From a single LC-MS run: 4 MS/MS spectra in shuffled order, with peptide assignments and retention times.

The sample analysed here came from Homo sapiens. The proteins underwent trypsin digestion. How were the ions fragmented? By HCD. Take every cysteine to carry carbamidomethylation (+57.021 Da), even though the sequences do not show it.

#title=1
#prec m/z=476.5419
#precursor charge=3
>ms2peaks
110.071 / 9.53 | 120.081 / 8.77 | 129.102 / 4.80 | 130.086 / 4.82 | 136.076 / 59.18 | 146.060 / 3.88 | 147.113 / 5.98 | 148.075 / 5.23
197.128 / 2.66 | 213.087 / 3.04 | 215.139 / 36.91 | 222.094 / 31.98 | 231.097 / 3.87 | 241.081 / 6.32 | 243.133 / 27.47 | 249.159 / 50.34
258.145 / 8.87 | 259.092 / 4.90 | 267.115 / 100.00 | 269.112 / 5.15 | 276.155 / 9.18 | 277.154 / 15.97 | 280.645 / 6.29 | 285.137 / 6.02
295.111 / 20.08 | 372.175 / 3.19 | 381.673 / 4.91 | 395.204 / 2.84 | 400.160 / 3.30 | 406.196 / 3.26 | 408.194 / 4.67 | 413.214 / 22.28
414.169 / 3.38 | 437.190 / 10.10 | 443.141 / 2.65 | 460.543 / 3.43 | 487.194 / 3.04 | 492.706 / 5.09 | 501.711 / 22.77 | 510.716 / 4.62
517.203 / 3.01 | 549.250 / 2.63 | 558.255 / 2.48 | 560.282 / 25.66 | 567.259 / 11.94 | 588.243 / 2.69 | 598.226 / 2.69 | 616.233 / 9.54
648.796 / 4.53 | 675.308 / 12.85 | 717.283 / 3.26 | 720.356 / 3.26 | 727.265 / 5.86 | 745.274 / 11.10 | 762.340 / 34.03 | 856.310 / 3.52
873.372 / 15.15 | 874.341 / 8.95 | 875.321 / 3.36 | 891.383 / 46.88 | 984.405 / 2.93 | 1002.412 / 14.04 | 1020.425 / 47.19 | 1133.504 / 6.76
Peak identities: 110.071 -> imm(H) | 120.081 -> imm(F) | 129.102 -> y1-H2O | 130.086 -> y1-NH3 | 136.076 -> imm(Y) | 147.113 -> y1 | 215.139 -> internal LE-CO | 231.097 -> internal EQ[Deamidated]-CO | 241.081 -> internal EQ[Deamidated]-H2O | 243.133 -> internal LE | 249.159 -> internal YL-CO | 258.145 -> y2-H2O | 259.092 -> internal EQ[Deamidated] | 267.115 -> a2 | 276.155 -> y2 | 277.154 -> internal YL | 280.645 -> y4^2 | 295.111 -> b2 | 372.175 -> internal LEQ[Deamidated] | 381.673 -> y6^2 | 395.204 -> y3-H2O | 400.160 -> internal DFH | 406.196 -> internal YLE | 408.194 -> b3 | 413.214 -> y3 | 437.190 -> y7-H2O^2 | 487.194 -> internal SDFH | 501.711 -> y8-H2O^2 | 510.716 -> y8^2 | 558.255 -> y9-H2O^2 | 560.282 -> y4 | 567.259 -> y9^2 | 648.796 -> y10^2 | 675.308 -> y5 | 762.340 -> y6 | 873.372 -> y7-H2O | 891.383 -> y7 | 1002.412 -> y8-H2O | 1020.425 -> y8 | 1133.504 -> y9
Peptide call: MYLEQ[Deamidated]SDFHEK [0.99]
RT: 38.8 min

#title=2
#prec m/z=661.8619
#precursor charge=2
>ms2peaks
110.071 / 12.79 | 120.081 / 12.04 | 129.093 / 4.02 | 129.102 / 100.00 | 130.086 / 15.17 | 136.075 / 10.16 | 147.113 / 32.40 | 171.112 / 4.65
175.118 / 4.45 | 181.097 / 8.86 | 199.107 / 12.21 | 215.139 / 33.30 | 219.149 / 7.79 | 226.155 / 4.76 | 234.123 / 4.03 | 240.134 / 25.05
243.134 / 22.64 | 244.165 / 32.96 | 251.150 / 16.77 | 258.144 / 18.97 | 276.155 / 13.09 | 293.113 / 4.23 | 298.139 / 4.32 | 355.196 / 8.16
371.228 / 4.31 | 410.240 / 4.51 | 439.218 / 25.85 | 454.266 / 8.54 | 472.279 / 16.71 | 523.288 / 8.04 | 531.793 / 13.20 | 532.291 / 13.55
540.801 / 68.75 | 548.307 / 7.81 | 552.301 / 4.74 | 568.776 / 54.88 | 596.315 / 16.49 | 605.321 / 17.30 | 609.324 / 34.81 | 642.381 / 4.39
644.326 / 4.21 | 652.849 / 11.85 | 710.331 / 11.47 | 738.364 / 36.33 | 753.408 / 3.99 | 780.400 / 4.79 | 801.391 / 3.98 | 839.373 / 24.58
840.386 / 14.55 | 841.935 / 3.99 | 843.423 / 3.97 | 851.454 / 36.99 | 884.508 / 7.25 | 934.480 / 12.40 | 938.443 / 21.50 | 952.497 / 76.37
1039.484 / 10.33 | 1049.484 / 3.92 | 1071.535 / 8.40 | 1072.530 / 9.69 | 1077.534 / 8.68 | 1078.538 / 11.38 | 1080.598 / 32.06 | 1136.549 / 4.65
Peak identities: 129.102 -> y1-H2O | 130.086 -> y1-NH3 | 136.075 -> imm(Y) | 147.113 -> y1 | 171.112 -> internal GI | 215.139 -> a2 | 243.134 -> b2 | 258.144 -> y2-H2O | 276.155 -> y2 | 293.113 -> internal YE | 371.228 -> b3 | 439.218 -> y3 | 454.266 -> b4-H2O | 472.279 -> b4 | 531.793 -> y9-H2O^2 | 532.291 -> y9-NH3^2 | 540.801 -> y9^2 | 552.301 -> y4 | 596.315 -> y10-H2O^2 | 605.321 -> y10^2 | 609.324 -> y5 | 738.364 -> y6 | 753.408 -> b7-H2O | 851.454 -> y7 | 884.508 -> b8 | 934.480 -> y8-H2O | 952.497 -> y8 | 1080.598 -> y9
Peptide call: IEKTIEGIYEK [0.99]
RT: 36.4 min

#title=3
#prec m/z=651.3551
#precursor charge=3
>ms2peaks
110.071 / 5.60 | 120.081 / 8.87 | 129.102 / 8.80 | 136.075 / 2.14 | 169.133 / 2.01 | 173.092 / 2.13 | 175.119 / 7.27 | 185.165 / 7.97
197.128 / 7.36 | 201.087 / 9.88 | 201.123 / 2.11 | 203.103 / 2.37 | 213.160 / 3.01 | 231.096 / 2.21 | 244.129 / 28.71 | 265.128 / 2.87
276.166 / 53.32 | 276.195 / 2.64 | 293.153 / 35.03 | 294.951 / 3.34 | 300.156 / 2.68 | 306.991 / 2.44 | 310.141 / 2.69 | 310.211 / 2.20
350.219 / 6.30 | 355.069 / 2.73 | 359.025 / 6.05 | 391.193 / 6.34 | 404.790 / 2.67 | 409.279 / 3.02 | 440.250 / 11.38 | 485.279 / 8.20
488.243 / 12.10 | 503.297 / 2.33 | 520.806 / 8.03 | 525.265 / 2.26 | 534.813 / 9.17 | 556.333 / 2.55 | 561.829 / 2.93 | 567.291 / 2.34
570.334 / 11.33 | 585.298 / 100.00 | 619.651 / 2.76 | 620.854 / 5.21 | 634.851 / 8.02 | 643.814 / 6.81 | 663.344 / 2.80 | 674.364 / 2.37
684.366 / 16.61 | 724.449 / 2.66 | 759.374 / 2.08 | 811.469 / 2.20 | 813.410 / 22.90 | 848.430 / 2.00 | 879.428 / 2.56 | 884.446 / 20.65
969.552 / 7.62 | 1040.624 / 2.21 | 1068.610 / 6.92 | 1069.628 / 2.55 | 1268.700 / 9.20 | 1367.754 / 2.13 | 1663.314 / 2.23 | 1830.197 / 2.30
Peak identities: 110.071 -> imm(H) | 120.081 -> imm(F) | 169.133 -> internal VP-CO | 173.092 -> internal AE-CO | 175.119 -> y1 | 185.165 -> a2 | 197.128 -> internal VP | 201.087 -> internal AE | 213.160 -> b2 | 276.166 -> y2 | 293.153 -> y5^2 | 300.156 -> internal VAE | 310.141 -> internal PPD | 350.219 -> b3 | 391.193 -> y3 | 485.279 -> b9^2 | 488.243 -> y4 | 534.813 -> b10^2 | 567.291 -> y5-H2O | 570.334 -> b11^2 | 585.298 -> y5 | 634.851 -> b12^2 | 684.366 -> y6 | 724.449 -> b6 | 813.410 -> y7 | 884.446 -> y8 | 969.552 -> b9 | 1040.624 -> a10 | 1068.610 -> b10 | 1268.700 -> b12 | 1367.754 -> b13
Peptide call: VLHKVFSTGVAEVPPDTR [0.99]
RT: 38.3 min

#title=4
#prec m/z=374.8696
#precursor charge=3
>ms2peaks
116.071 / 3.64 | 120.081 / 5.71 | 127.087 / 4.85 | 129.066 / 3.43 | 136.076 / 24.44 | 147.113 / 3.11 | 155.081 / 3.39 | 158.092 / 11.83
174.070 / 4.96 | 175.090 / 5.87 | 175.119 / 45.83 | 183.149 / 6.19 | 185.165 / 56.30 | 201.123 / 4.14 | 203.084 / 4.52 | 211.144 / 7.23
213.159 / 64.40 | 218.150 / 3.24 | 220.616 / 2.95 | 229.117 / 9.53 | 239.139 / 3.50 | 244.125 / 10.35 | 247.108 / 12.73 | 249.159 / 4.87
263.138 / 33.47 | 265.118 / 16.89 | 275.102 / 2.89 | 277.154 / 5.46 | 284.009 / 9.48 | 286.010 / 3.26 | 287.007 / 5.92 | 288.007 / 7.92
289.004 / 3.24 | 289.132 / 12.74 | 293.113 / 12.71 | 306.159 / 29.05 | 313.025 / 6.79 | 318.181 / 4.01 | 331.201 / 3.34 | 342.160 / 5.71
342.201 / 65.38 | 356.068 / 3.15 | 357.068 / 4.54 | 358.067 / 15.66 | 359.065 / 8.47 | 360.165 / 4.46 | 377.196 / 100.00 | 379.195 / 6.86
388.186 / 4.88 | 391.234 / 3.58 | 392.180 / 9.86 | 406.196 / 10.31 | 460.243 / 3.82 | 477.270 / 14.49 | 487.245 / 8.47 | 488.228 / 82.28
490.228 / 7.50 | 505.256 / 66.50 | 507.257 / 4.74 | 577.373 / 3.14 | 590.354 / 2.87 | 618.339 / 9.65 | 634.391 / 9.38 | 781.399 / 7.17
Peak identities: 136.076 -> imm(Y) | 158.092 -> y1-NH3 | 175.090 -> internal AM-CO | 175.119 -> y1 | 185.165 -> a2 | 201.123 -> internal VE-CO | 203.084 -> internal AM | 213.159 -> b2 | 229.117 -> internal VE | 249.159 -> internal YL-CO | 265.118 -> internal EY-CO | 275.102 -> internal EY-H2O | 277.154 -> internal YL | 289.132 -> y2-NH3 | 293.113 -> internal EY | 306.159 -> y2 | 342.201 -> b3 | 360.165 -> y3-NH3 | 377.196 -> y3 | 388.186 -> internal EYL-H2O | 392.180 -> internal VEY | 406.196 -> internal EYL | 487.245 -> y4-H2O | 488.228 -> y4-NH3 | 781.399 -> y6
Peptide call: LVEYLQAMR [0.99]
RT: 45.7 min